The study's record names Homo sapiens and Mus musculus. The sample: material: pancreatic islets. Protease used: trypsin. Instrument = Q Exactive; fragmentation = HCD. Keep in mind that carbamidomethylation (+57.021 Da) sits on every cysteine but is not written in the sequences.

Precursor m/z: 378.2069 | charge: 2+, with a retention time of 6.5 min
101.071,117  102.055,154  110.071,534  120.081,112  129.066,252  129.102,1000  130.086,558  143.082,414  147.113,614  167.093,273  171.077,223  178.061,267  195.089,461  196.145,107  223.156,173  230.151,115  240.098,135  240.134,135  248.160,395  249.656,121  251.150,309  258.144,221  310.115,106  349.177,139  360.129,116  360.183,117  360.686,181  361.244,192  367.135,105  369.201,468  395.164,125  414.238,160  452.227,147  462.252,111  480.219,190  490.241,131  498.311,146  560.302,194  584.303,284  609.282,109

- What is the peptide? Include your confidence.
  1) GEAHLTK - 95%

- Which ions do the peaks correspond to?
  102.055 (imm(E)); 110.071 (imm(H)); 129.102 (y1-H2O); 130.086 (y1-NH3); 147.113 (y1); 230.151 (y2-H2O); 240.098 (b3-H2O); 248.160 (y2); 249.656 (y4 2+); 361.244 (y3); 369.201 (precursor-H2O 2+); 395.164 (b4); 490.241 (b5-H2O)

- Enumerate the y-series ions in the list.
  y1, y2, y3 and y4.

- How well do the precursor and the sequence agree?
  Calc. m/z 378.2060, error +2.5 ppm.